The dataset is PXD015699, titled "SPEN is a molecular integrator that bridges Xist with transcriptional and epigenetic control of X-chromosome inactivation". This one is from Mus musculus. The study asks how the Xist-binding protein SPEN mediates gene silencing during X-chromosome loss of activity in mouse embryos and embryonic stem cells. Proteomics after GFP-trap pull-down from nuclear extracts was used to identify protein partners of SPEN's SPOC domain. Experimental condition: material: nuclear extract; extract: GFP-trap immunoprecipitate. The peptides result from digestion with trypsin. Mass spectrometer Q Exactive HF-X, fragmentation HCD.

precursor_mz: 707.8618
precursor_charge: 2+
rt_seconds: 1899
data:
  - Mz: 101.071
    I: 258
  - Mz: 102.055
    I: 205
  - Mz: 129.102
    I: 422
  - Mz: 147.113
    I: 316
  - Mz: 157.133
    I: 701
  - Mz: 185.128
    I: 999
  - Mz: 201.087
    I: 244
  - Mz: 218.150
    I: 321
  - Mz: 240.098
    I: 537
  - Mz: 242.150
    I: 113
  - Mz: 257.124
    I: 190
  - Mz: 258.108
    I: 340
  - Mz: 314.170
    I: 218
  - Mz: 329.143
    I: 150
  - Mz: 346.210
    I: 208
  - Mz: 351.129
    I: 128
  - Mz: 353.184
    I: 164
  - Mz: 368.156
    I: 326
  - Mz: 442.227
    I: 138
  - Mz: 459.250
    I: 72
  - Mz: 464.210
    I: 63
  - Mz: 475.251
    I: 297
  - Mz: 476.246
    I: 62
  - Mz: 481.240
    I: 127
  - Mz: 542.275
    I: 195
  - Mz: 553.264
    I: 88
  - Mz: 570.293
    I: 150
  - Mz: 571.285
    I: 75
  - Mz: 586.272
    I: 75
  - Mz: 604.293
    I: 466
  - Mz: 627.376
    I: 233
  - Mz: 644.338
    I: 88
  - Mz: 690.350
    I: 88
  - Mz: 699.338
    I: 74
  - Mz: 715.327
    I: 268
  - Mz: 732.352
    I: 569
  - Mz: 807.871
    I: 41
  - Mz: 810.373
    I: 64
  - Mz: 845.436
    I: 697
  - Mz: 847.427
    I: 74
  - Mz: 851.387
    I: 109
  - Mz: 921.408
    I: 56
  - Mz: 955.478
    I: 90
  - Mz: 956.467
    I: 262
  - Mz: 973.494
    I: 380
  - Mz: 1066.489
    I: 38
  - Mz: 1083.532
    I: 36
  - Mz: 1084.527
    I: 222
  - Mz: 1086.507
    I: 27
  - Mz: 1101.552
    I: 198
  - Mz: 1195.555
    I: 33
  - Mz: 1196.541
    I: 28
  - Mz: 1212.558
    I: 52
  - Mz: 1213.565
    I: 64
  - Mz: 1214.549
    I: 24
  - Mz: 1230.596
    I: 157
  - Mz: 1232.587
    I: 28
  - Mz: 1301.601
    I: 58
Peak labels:
* 147.113 = y1 +K
* 218.150 = y2 +A
* 346.210 = y3 +Q
* 475.251 = y4 +E
* 604.293 = y5 +E
* 732.352 = y6 +Q
* 845.436 = y7 +L
* 973.494 = y8 +Q
* 1101.552 = y9 +Q
* 1230.596 = y10 +E
* 185.128 = b2 +LA
* 314.170 = b3 +E
* 442.227 = b4 +Q
* 570.293 = b5 +Q
* 129.102 = y1-H2O
* 715.327 = y6-NH3
* 955.478 = y8-H2O
* 956.467 = y8-NH3
* 1083.532 = y9-H2O
* 1084.527 = y9-NH3
* 542.275 = y9-H2O++
* 1213.565 = y10-NH3
* 553.264 = b5-NH3
* 157.133 = a2
* 201.087 = int AE
* 240.098 = int EQ-H2O
* 242.150 = int QL
* 257.124 = int QQ
* 258.108 = int EQ
* 329.143 = int AEQ
* 101.071 = imm(Q)
* 102.055 = imm(E)
Best hit: LAEQQLQEEQAK (secure, 99%)
Modified residues: none
Monoisotopic mass: 1413.7100 Da
Share of listed intensity explained: 81%
Cleavages seen: 10 of 11
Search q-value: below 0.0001
Source protein: Inner centromere protein (Incenp, Q9WU62)
Position in protein: 735-746
Taxon: Mus musculus
Order not shown by the fragments: L1-A2